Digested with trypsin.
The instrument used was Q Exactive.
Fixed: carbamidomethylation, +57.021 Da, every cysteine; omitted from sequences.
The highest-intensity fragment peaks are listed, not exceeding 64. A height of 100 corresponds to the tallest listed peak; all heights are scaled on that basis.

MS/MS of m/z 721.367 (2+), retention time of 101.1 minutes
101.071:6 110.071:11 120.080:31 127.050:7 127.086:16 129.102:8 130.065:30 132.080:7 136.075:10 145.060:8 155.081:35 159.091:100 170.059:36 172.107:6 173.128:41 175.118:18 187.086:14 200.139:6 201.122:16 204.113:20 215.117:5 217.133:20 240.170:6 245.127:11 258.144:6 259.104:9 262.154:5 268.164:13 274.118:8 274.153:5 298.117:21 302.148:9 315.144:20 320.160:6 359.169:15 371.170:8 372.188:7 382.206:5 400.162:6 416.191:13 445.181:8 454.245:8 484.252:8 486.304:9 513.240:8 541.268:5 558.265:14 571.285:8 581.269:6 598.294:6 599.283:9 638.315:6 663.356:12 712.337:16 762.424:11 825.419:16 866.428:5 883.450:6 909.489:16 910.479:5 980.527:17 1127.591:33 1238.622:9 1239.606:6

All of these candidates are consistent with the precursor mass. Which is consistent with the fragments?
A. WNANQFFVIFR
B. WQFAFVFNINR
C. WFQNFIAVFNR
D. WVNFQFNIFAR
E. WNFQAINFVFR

WQFAFVFNINR (B). Ion matches (b and y): 1 for A, 7 for B, 2 for C, 1 for D and 1 for E.

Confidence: near certain
Peak annotations:
imm. Q	101.071
imm. F	120.080
imm. W	159.091
y1	175.118
b2-NH3	298.117
b2	315.144
b3-NH3	445.181
y5	663.356
y6	762.424
y7	909.489
y8	980.527
y9	1127.591
y10-NH3	1238.622